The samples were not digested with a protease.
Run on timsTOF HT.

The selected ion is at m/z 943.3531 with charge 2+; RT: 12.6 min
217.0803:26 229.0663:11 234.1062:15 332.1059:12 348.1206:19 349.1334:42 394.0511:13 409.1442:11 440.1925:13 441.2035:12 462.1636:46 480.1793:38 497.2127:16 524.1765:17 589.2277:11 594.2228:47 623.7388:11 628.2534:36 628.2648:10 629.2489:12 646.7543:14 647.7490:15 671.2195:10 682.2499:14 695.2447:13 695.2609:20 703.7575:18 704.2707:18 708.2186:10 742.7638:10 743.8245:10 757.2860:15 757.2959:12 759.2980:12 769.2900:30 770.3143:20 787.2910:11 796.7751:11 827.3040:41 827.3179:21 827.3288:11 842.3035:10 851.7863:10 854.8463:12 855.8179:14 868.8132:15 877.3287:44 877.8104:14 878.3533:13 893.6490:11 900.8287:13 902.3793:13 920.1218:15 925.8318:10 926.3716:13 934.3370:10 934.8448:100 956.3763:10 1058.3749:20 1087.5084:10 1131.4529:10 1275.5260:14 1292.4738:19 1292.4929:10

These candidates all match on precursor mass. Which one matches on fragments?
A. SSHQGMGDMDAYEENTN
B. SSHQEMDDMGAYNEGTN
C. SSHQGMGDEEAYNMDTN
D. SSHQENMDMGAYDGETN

Option C.

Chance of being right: 99%
Fragment ions: 234.1062 -> y2+ | 349.1334 -> y3+ | 480.1793 -> y4+ | 594.2228 -> y5+ | 757.2860 -> y6+ | 440.1925 -> b4+ | 497.2127 -> b5+ | 628.2534 -> b6+ | 1058.3749 -> b10+ | 1292.4929 -> b12+ | 646.7543 -> b12++ | 769.2900 -> b14++ | 877.3287 -> b16++ | 217.0803 -> y2-NH3+ | 332.1059 -> y3-NH3+ | 462.1636 -> y4-H2O+ | 695.2609 -> b13-NH3++ | 868.8132 -> b16-NH3++ | 934.3370 -> prec-H2O++ | 934.8448 -> prec-NH3++